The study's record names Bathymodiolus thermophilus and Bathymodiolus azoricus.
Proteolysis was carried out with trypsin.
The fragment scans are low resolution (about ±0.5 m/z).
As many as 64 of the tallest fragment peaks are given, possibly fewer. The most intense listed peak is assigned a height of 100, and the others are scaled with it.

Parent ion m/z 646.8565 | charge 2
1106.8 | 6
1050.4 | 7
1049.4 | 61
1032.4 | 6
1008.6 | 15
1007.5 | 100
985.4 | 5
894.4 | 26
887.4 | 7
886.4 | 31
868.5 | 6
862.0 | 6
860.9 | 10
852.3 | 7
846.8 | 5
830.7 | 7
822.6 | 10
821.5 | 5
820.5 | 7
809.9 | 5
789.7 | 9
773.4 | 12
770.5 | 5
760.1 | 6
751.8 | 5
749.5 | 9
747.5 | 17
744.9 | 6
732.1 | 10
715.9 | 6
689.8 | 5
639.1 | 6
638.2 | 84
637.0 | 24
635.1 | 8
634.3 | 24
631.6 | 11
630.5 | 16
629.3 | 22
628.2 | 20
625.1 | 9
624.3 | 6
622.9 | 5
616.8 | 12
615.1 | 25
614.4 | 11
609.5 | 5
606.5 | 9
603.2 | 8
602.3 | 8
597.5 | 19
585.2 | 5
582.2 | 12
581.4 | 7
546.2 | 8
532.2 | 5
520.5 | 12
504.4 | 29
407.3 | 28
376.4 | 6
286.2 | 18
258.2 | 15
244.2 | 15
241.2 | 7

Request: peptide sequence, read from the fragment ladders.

For the precursor at m/z 646.8565 in charge state 2+, the neutral mass is 1291.698 Da.

From the C-terminus, the y series, with water plus one proton (19.018) as its origin:
y2 244.2: +225.2 = a gap consistent with K/Q + P
y3 407.3: +163.1 = Y
y4 520.5: +113.2 = L/I
y6 747.5: +227.0 = a gap consistent with A + R, or K/Q + V, or L/I + N
y7 894.4: +146.9 = possibly F, or M(+15.99)
y8 1007.5: +113.1 = L/I
y9 1106.8: +99.3 = V
Remainder from the last y ion to MH+: 185.9 = W

b ions, from the N-terminus, starting at a proton (1.007):
b2 286.2: +285.2 = a gap consistent with E + R, or V + W
b4 546.2: +260.0 = a gap consistent with E + M, or F + L/I, or L/I + M(+15.99), or P + Y
b6 773.4: +227.2 = a gap consistent with A + R, or K/Q + V, or L/I + N
b7 886.4: +113.0 = L/I
b8 1049.4: +163.0 = Y
The whole peptide (MH+ - H2O) lies 225.3 above the last b ion, matching a gap consistent with K/Q + P

Putting the steps together: WVL[146.9 Da][227.2 Da]LY[225.2 Da]. This is not a full sequence. Leu and Ile weigh the same, so both are written L.

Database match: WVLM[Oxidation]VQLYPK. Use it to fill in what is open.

146.9: M[Oxidation], 147.035 by calculation
227.2: VQ, 227.127 by calculation
225.2: PK, 225.148 by calculation
Calculated mass 1291.700 Da; observed 1291.698 Da.

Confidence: near certain, 99%
Interpreted peaks:
- 244.2: y2+
- 258.2: a2+
- 286.2: b2+
- 407.3: y3+
- 504.4: y8++
- 520.5: y4+
- 546.2: b4+
- 638.2: prec-H2O++
- 747.5: y6+
- 773.4: b6+
- 868.5: b7-H2O+
- 886.4: b7+
- 887.4: b7+ 13C
- 894.4: y7+
- 1007.5: y8+
- 1008.6: y8+ 13C
- 1032.4: b8-NH3+
- 1049.4: b8+
- 1050.4: b8+ 13C
- 1106.8: y9+